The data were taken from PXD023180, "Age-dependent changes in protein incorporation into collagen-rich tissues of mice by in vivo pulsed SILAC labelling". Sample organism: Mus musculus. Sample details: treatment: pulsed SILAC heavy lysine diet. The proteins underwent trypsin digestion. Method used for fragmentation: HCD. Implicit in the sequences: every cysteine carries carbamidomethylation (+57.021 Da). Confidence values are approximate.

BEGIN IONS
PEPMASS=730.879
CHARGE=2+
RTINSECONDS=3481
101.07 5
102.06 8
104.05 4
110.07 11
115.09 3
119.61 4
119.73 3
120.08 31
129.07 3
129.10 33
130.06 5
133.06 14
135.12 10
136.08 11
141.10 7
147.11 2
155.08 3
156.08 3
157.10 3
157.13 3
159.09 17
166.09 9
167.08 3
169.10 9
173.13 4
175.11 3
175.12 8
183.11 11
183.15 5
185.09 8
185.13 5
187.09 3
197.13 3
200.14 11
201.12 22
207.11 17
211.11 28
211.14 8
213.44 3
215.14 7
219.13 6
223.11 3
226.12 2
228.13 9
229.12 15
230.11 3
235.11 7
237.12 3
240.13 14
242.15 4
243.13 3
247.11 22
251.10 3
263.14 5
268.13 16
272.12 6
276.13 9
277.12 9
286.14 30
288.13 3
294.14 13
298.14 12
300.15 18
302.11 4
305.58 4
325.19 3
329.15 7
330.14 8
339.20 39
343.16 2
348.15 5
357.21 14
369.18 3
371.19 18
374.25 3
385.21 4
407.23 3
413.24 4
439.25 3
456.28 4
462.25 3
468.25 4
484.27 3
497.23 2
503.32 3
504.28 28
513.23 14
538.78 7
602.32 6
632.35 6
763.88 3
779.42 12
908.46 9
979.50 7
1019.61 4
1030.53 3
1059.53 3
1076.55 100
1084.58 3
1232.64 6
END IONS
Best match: EVGVPAEFGIWTR (very high, 99%)
Modifications: none | Formula: C68H101N17O19 | Share of listed intensity explained: 41% | Protein: Filamin-A (Flna, Q8BTM8)
Annotated peaks: 175.12 [y1], 462.25 [y3], 632.35 [y5], 779.42 [y6], 908.46 [y7], 979.50 [y8], 1076.55 [y9], 538.78 [y9^2], 1232.64 [y11], 229.12 [b2], 286.14 [b3], 385.21 [b4], 1059.53 [y9-17], 211.11 [b2-18], 268.13 [b3-18], 102.06 [a1], 201.12 [a2], 357.21 [a4], 298.14 [int. PAE], 325.19 [int. GVPA], 330.14 [int. AEF-18], 348.15 [int. AEF], 120.08 [imm F], 159.09 [imm W]